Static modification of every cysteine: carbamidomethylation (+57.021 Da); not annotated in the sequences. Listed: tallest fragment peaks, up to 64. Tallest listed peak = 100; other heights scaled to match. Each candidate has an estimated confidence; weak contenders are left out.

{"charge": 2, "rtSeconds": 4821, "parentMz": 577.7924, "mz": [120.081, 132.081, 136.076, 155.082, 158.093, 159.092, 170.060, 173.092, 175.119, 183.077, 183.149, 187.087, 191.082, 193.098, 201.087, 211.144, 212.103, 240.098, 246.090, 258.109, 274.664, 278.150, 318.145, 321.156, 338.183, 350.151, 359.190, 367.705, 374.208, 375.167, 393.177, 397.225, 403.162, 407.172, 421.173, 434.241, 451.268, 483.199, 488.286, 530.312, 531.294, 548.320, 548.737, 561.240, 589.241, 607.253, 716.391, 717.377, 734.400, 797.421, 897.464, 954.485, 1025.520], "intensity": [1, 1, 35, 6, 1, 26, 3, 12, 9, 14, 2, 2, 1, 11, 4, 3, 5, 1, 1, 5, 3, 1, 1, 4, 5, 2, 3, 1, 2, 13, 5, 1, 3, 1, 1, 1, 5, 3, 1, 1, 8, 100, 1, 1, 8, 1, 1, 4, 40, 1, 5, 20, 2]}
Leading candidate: EAGYWPLYR - 90%
Intensity explained: 86%
Bond coverage: 8 of 8
Fragment ions:
| m/z | ion |
|---|---|
| 136.076 | imm. Y |
| 158.093 | y1-17 |
| 159.092 | imm. W |
| 173.092 | a2 |
| 175.119 | y1 |
| 183.077 | b2-18 |
| 183.149 | internal-PL-28 |
| 201.087 | b2 |
| 211.144 | internal-PL |
| 240.098 | b3-18 |
| 258.109 | b3 |
| 274.664 | y4^2+ |
| 321.156 | y2-17 |
| 338.183 | y2 |
| 350.151 | internal-YW |
| 359.190 | y5-17^2+ |
| 367.705 | y5^2+ |
| 374.208 | internal-PLY |
| 393.177 | a4 |
| 397.225 | internal-WPL |
| 403.162 | b4-18 |
| 407.172 | internal-GYW |
| 421.173 | b4 |
| 434.241 | y3-17 |
| 451.268 | y3 |
| 530.312 | y4-18 |
| 531.294 | y4-17 |
| 548.320 | y4 |
| 589.241 | b5-18 |
| 607.253 | b5 |
| 717.377 | y5-17 |
| 734.400 | y5 |
| 897.464 | y6 |
| 954.485 | y7 |
| 1025.520 | y8 |

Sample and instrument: The sample analysed here came from Moorella thermoacetica ATCC 39073. Peptides were produced with trypsin as the protease. Data were collected with HCD fragmentation on Orbitrap Fusion Lumos.